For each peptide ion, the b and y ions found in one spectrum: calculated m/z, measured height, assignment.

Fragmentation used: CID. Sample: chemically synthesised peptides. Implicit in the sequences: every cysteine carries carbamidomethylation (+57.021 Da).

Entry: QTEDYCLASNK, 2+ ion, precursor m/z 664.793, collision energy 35
230.114:4.00 [b2]
261.156:18.01 [y2]
348.188:81.01 [y3]
359.156:2.00 [b3]
419.225:75.98 [y4]
474.183:5.00 [b4]
485.719:2.00 [y8(2+)]
532.309:41.99 [y5]
550.240:8.00 [y9(2+)]
600.764:3.00 [y10(2+)]
637.246:10.00 [b5]
692.340:100.00 [y6]
797.277:4.00 [b6]
855.403:37.99 [y7]
910.361:7.00 [b7]
970.430:29.00 [y8]
981.398:10.00 [b8]
1099.472:22.00 [y9]
1182.473:5.00 [b10]
1200.520:4.00 [y10]

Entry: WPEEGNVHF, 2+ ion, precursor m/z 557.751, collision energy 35
166.086:9.00 [y1]
284.139:11.00 [b2]
303.145:14.00 [y2]
351.664:2.00 [y6(2+)]
402.214:11.00 [y3]
413.182:4.00 [b3]
416.185:2.00 [y7(2+)]
464.712:38.99 [y8(2+)]
475.212:100.00 [b8(2+)]
516.257:8.00 [y4]
542.225:15.00 [b4]
573.278:34.01 [y5]
599.246:1.00 [b5]
702.321:27.00 [y6]
713.289:4.00 [b6]
812.357:14.00 [b7]
831.363:26.00 [y7]
928.416:33.01 [y8]
949.416:11.00 [b8]

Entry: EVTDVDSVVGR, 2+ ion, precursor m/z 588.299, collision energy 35
175.119:1.00 [y1]
229.118:7.00 [b2]
232.140:29.00 [y2]
316.672:2.00 [y6(2+)]
330.166:2.00 [b3]
331.209:45.00 [y3]
430.277:15.00 [y4]
445.193:4.00 [b4]
474.243:18.01 [y9(2+)]
517.309:25.00 [y5]
544.261:17.00 [b5]
632.336:100.00 [y6]
659.288:4.00 [b6]
731.405:17.00 [y7]
746.320:2.00 [b7]
845.389:6.00 [b8]
846.432:17.00 [y8]
944.457:7.00 [b9]
947.479:35.01 [y9]

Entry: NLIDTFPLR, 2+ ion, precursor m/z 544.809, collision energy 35
228.134:26.00 [b2]
341.218:50.00 [b3]
385.256:21.00 [y3]
431.245:3.00 [y7(2+)]
456.245:7.00 [b4]
487.787:3.00 [y8(2+)]
532.324:14.00 [y4]
557.293:6.00 [b5]
633.372:14.00 [y5]
704.361:8.00 [b6]
748.399:95.02 [y6]
861.483:100.00 [y7]
914.498:1.00 [b8]

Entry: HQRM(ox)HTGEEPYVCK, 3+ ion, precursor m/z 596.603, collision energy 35
266.125:4.00 [b2]
285.134:1.00 [b4(2+)]
307.143:28.00 [y2]
333.668:2.00 [y5(2+)]
353.664:6.00 [b5(2+)]
404.188:9.00 [b6(2+)]
406.212:9.00 [y3]
422.226:2.00 [b3]
432.698:4.00 [b7(2+)]
462.710:1.00 [y7(2+)]
497.220:15.00 [b8(2+)]
541.745:7.00 [y9(2+)]
561.741:58.98 [b9(2+)]
569.275:100.00 [y4]
610.267:6.00 [b10(2+)]
666.328:37.99 [y5]
683.792:7.00 [y11(2+)]
691.799:43.99 [b11(2+)]
706.320:9.00 [b5]
741.333:68.02 [b12(2+)]
761.842:23.00 [y12(2+)]
795.371:15.00 [y6]
807.368:4.00 [b6]
821.348:22.00 [b13(2+)]
825.872:28.00 [y13(2+)]
924.413:4.00 [y7]
981.435:16.00 [y8]
993.432:2.00 [b8]
1082.482:7.00 [y9]
1122.474:3.00 [b9]

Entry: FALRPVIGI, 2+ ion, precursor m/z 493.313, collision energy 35
189.123:25.37 [y2]
219.113:16.42 [b2]
293.179:1.49 [b5(2+)]
302.207:16.42 [y3]
327.719:2.98 [y6(2+)]
332.197:7.46 [b3]
342.713:2.98 [b6(2+)]
384.261:4.48 [y7(2+)]
399.255:26.86 [b7(2+)]
401.276:4.48 [y4]
427.766:56.74 [b8(2+)]
488.298:8.95 [b4]
498.329:1.49 [y5]
654.430:16.42 [y6]
684.419:44.78 [b6]
767.514:47.75 [y7]
797.503:100.00 [b7]
838.551:4.48 [y8]
854.525:32.84 [b8]

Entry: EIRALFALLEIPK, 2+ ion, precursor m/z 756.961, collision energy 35
243.134:3.00 [b2]
244.166:23.00 [y2]
356.734:2.00 [y6(2+)]
357.250:8.00 [y3]
399.235:2.00 [b3]
401.235:2.00 [b7(2+)]
457.777:4.00 [b8(2+)]
470.272:1.00 [b4]
486.292:4.00 [y4]
514.319:7.00 [b9(2+)]
522.329:2.00 [y9(2+)]
578.840:7.00 [b10(2+)]
583.356:3.00 [b5]
599.376:4.00 [y5]
635.382:2.00 [b11(2+)]
683.908:2.00 [b12(2+)]
692.440:83.01 [y12(2+)]
712.460:5.00 [y6]
730.425:3.00 [b6]
783.497:3.00 [y7]
801.462:7.00 [b7]
914.546:21.00 [b8]
930.566:3.00 [y8]
1027.630:12.00 [b9]
1043.650:4.00 [y9]
1114.687:3.00 [y10]
1156.672:50.98 [b10]
1269.757:100.00 [b11]
1270.788:49.00 [y11]

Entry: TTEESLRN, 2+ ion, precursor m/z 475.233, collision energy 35
203.103:39.99 [b2]
289.162:21.00 [y2]
332.145:7.00 [b3]
374.185:11.00 [y6(2+)]
402.246:21.00 [y3]
409.206:35.01 [b7(2+)]
424.709:9.00 [y7(2+)]
461.188:21.00 [b4]
489.278:35.01 [y4]
548.220:6.00 [b5]
618.321:40.99 [y5]
661.304:5.00 [b6]
747.363:100.00 [y6]
817.405:22.00 [b7]
848.411:2.00 [y7]

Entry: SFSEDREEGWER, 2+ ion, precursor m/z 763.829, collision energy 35
235.108:1.00 [b2]
304.162:4.00 [y2]
322.140:1.00 [b3]
451.182:2.00 [b4]
481.228:100.00 [y7(2+)]
490.241:3.00 [y3]
538.741:41.99 [y8(2+)]
547.262:50.00 [y4]
603.263:4.00 [y9(2+)]
612.252:1.00 [b10(2+)]
646.779:5.00 [y10(2+)]
676.305:26.00 [y5]
720.313:5.00 [y11(2+)]
722.310:9.00 [b6]
805.348:18.01 [y6]
851.353:17.00 [b7]
961.449:2.00 [y7]
980.396:39.99 [b8]
1037.417:8.00 [b9]
1205.518:1.00 [y9]
1223.496:11.00 [b10]
1352.539:28.00 [b11]

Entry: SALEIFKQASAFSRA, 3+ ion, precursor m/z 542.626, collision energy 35
159.076:1.00 [b2]
240.632:3.00 [y4(2+)]
246.156:4.00 [y2]
272.160:6.00 [b3]
276.150:5.00 [y5(2+)]
319.666:5.00 [y6(2+)]
333.188:21.00 [y3]
355.185:4.00 [y7(2+)]
395.229:3.00 [b7(2+)]
401.203:11.00 [b4]
419.214:3.00 [y8(2+)]
459.258:20.00 [b8(2+)]
480.257:100.00 [y4]
483.262:7.00 [y9(2+)]
494.777:56.01 [b9(2+)]
514.287:34.01 [b5]
551.294:45.00 [y5]
556.796:23.00 [y10(2+)]
573.811:49.00 [b11(2+)]
613.338:20.00 [y11(2+)]
638.326:37.01 [y6]
647.346:14.00 [b12(2+)]
661.356:17.00 [b6]
677.859:27.00 [y12(2+)]
690.862:38.99 [b13(2+)]
709.363:5.00 [y7]
734.401:24.00 [y13(2+)]
768.912:58.01 [b14(2+)]
769.920:11.00 [y14(2+)]
789.451:4.00 [b7]
837.421:2.00 [y8]
917.509:4.00 [b8]
988.546:5.00 [b9]
1075.578:1.00 [b10]
1146.615:1.00 [b11]

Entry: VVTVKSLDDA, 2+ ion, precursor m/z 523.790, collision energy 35
199.144:20.00 [b2]
205.082:2.00 [y2]
300.192:5.00 [b3]
320.109:5.00 [y3]
399.260:4.00 [b4]
424.722:7.00 [y8(2+)]
433.193:2.00 [y4]
474.256:4.00 [y9(2+)]
479.266:23.00 [b9(2+)]
614.387:2.00 [b6]
648.320:11.00 [y6]
727.471:9.00 [b7]
747.388:8.00 [y7]
842.498:6.00 [b8]
848.436:100.00 [y8]
947.504:2.00 [y9]
957.525:2.00 [b9]

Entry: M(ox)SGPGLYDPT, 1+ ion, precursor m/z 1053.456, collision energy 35
495.209:5.00 [y4]
559.254:8.00 [b6]
722.318:13.00 [b7]
762.367:14.00 [y7]
819.388:40.99 [y8]
837.345:100.00 [b8]
906.420:3.00 [y9]
934.398:16.00 [b9]